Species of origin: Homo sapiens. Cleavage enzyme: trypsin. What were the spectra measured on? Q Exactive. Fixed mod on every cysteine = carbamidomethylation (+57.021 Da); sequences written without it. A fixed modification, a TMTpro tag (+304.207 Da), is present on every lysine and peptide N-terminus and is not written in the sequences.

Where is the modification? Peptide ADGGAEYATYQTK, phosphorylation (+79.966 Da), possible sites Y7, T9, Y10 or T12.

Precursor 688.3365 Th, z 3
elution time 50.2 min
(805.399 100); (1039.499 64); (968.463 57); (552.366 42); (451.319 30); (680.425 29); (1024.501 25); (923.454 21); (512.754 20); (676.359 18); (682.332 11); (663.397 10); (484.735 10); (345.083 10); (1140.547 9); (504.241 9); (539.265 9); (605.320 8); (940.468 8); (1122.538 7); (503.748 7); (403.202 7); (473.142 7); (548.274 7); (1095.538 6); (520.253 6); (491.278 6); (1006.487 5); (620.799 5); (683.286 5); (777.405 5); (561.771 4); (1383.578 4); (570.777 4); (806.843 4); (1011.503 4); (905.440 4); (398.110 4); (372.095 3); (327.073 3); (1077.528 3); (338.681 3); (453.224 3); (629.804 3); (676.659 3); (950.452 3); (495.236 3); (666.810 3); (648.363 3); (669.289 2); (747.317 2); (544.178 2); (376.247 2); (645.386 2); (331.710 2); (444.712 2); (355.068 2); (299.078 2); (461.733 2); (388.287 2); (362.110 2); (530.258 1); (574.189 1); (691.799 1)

Placement on Y10 fits y4 at 923.454 and b9 at 1140.547; placement on T9 does not. Ion evidence (y2 at 552.366, y3 at 680.425 and b10 at 1383.578) fits Y10, not T12. A fit to b7 at 968.463, y5 at 1024.501 and b8 at 1039.499 is obtained with Y10 and not with Y7. The modification lies on Y10, hence ADGGAEYATY(+79.97)QTK.

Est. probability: 0.99
Annotated peaks: 327.073 internal TY(+79.97)-18, 331.710 y3-18^2+, 345.083 internal TY(+79.97), 372.095 internal Y(+79.97)Q, 376.247 b1, 451.319 y1, 453.224 y4-18^2+, 473.142 internal TY(+79.97)Q, 491.278 b2, 503.748 y5-18^2+, 504.241 y5-17^2+, 512.754 y5^2+, 539.265 y6-18^2+, 544.178 internal ATY(+79.97)Q, 548.274 y6^2+, 552.366 y2, 574.189 internal TY(+79.97)QT, 605.320 b4, 620.799 y7-18^2+, 629.804 y7^2+, 648.363 a5, 663.397 y3-17, 676.359 b5, 680.425 y3, 682.332 precursor-18^3+, 777.405 a6, 805.399 b6, 905.440 y4-18, 923.454 y4, 940.468 a7, 950.452 b7-18, 968.463 b7, 1006.487 y5-18, 1011.503 a8, 1024.501 y5, 1039.499 b8, 1077.528 y6-18, 1095.538 y6, 1122.538 b9-18, 1140.547 b9, 1383.578 b10